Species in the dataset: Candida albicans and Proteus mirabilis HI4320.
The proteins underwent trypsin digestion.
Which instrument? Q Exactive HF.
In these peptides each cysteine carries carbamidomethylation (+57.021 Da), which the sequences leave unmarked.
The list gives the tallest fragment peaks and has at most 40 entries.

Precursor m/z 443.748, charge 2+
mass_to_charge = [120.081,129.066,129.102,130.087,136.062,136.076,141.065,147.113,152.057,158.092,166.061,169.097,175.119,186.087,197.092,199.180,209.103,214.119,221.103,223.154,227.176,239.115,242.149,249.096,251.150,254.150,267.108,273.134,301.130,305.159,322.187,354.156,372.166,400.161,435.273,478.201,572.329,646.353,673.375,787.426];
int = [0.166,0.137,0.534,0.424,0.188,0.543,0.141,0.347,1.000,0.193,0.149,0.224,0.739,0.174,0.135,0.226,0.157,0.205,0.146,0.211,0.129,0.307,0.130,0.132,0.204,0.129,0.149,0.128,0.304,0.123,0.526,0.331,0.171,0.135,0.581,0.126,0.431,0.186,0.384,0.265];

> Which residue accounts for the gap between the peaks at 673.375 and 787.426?
Observed difference: 114.051. Matching residue: asparagine (N). Residue mass: 114.043.

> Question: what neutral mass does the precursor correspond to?
Take the m/z, subtract 1.00728, multiply what remains by 2, and you get 885.481 Da.

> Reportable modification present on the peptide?
No modification to report.

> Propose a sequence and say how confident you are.
VNTHIFR - near certain

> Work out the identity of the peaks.
175.119 = y(1); 435.273 = y(3); 322.187 = y(2); 572.329 = y(4); 673.375 = y(5); 787.426 = y(6); 214.119 = b(2); 158.092 = y(1)-NH3; 120.081 = imm F; 197.092 = b(2)-NH3; 305.159 = y(2)-NH3

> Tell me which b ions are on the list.
b2.

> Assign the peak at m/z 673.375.
m/z 673.375, ion y(5), the last 5 residues (THIFR), charge 1+.

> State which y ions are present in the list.
y1, y2, y3, y4, y5 and y6.

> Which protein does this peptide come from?
Protease IV (Signal peptide peptidase) (sppA, B4EXT2, Proteus mirabilis), residues 197 to 203.